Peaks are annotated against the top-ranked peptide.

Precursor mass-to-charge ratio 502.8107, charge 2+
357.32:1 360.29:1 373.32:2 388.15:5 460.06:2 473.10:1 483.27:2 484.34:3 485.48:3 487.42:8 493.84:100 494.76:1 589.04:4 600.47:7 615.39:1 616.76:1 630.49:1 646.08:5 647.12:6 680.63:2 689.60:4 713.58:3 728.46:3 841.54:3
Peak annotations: 373.32 (y3); 487.42 (y4); 600.47 (y5); 713.58 (y6); 388.15 (b3-NH3); 728.46 (b6-NH3); 841.54 (b7-NH3); 493.84 (p-H2O²⁺)
Proposed peptide: QYILNLIK (confidence 99%)
Molecular formula: C48H81N11O12; Error: +0.2 ppm; Cleavages seen: 4 of 7; Protein: Transcriptional regulator, GntR family protein (NWMN_1186, A0A0H3K8E7); Precursor neutral mass: 1003.607 Da; Order not fixed by the main ion series: Q1-Y2, L6-K8

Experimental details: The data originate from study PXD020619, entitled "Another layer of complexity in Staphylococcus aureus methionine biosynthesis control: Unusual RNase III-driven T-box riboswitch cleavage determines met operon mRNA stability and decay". The biological source of the sample is Staphylococcus aureus subsp. aureus str. Newman. Experimental condition: strain: Newman; material: cells; medium: chemically defined medium without methionine; treatment: methionine addition after methionine deprivation; dose: 10 mM methionine. The proteins underwent trypsin digestion. Expect fragment mass errors of up to 0.5 m/z.